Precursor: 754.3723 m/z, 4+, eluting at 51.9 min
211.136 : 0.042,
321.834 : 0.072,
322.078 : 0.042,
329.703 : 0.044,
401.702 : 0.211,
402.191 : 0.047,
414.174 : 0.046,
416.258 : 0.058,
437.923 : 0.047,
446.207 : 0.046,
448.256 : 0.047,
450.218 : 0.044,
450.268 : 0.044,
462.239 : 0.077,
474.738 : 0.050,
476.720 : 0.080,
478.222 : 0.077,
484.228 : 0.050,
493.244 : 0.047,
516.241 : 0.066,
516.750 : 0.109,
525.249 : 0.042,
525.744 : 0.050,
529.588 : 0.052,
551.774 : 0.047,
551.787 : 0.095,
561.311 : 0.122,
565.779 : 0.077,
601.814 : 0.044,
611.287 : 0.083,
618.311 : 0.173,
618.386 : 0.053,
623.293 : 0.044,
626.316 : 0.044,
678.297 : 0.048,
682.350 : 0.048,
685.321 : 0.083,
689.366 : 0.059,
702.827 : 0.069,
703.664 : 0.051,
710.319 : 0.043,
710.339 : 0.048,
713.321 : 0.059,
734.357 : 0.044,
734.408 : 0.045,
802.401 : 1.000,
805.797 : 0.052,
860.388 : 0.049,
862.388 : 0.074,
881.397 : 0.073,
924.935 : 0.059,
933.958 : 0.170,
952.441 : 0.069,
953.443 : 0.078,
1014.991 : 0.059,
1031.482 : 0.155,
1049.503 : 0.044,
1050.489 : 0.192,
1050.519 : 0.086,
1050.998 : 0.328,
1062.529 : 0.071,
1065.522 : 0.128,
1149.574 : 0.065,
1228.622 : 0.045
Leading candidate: (+57.02)-GPHLVQSDGTVPFWAHAGNAIPSSDQIR
ID confidence: 0.20
Close rivals: GPH(+57.02)LVQSDGTVPFWAHAGNAIPSSDQIR (0.10)
Neutral mass: 3013.460 Da
Assigned peaks for the leading candidate: y7++ at 401.702, y3 at 416.258, b4 at 462.239, b9++ at 474.738, b10-H2O++ at 516.241, b10-NH3++ at 516.750, b10++ at 525.249, b5 at 561.311, b11-H2O++ at 565.779, y5 at 618.311, b6 at 689.366, y14-NH3++ at 710.339, y7 at 802.401, y17++ at 933.958, b19++ at 1014.991, b10-H2O at 1031.482, b10 at 1049.503, b20++ at 1050.519, y20++ at 1062.529, y12 at 1228.622

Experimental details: This one is from Homo sapiens. The sample: strain: FreeStyle 293-F; material: cells; treatment: GIP (1-42); dose: 1 µM; time: 10 min. Protein digestion was performed with trypsin.